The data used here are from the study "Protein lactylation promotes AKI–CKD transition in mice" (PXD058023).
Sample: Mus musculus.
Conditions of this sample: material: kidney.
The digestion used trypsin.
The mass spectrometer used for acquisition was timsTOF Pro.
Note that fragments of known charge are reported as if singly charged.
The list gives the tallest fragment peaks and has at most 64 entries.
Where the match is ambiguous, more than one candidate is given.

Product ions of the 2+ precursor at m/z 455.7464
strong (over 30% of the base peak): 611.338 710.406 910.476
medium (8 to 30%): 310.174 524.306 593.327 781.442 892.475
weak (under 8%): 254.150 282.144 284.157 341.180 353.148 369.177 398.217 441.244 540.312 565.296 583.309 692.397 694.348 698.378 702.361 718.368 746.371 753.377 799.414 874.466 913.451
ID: EAVSK[hydroxyisobutyryl]YK
P(correct): 90%
Also possible: none
Modifications: hydroxyisobutyrylation on K5
Molecular formula: C41H67N9O14
Calculated mass: 909.4807 Da
Order not shown by the fragments: Y6-K7
Assigned peaks: 310.174: y2, 524.306: y3, 611.338: y4, 710.406: y5, 781.442: y6, 593.327: y4-H2O, 692.397: y5-H2O, 282.144: b3-H2O, 369.177: b4-H2O, 583.309: b5-H2O, 746.371: b6-H2O